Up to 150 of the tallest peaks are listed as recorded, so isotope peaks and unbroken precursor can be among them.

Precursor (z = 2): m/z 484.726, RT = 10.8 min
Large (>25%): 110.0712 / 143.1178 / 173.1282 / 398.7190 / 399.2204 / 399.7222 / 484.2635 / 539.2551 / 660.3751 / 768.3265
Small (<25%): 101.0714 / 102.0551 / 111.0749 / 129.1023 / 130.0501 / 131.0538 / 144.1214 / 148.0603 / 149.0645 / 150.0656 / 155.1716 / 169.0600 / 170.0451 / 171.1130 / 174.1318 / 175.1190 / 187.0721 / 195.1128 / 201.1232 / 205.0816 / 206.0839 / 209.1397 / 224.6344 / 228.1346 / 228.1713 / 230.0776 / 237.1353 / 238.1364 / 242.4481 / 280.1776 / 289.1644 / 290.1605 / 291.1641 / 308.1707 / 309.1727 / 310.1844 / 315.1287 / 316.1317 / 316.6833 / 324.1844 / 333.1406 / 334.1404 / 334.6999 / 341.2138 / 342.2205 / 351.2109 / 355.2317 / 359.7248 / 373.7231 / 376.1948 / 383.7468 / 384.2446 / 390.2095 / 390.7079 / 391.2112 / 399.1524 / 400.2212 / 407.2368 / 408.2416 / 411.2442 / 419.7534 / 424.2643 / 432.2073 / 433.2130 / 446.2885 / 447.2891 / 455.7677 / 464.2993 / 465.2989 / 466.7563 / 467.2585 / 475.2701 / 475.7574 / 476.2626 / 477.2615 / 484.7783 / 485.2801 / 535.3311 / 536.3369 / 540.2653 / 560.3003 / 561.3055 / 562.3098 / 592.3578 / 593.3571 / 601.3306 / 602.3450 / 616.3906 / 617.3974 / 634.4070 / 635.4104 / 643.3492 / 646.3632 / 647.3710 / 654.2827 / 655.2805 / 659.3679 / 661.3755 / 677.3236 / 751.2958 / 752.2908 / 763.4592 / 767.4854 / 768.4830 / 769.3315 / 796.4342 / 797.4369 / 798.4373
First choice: SLNDYSNR
Conf.: 99%
Modifications: none
Chemical formula: C39H61N13O16
Calculated monoisotopic mass: 967.4359 Da
Matched intensity: 23%
Cleavages seen: 6 of 7
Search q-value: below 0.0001
Order not shown by the fragments: S1-L2
Fragment ions: 175.1190 [y(1)], 289.1644 [y(2)], 376.1948 [y(3)], 539.2551 [y(4)], 654.2827 [y(5)], 768.3265 [y(6)], 201.1232 [b(2)], 751.2958 [y(6)-NH3], 432.2073 [y(7)-H2O++], 173.1282 [a(2)], 174.1318 [a(2) isotope], 655.2805 [y(5) isotope], 769.3315 [y(6) isotope]
Probably mixed in: GIHVKVQGE/2 at m/z 483.77, with 148.0603 [y(1)], 171.1130 [b(2)], 205.0816 [y(2)], 308.1707 [b(3)], 333.1406 [y(3)], 407.2368 [b(4)], 535.3311 [b(5)], 560.3003 [y(5)], 634.4070 [b(6)], 659.3679 [y(6)], 796.4342 [y(7)]

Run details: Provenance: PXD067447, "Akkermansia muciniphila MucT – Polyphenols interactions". The specimen is from Akkermansia muciniphila ATCC BAA-835. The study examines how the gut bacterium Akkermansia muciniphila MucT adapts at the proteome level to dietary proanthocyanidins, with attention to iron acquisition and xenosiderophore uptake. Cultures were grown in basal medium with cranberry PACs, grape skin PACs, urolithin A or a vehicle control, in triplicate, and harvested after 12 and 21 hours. Experimental condition: strain: MucT (ATCC BAA-835); material: cells; medium: basal medium; treatment: vehicle control; time: 21 h. Cleaved with trypsin. These are HCD spectra acquired on Orbitrap Exploris 480.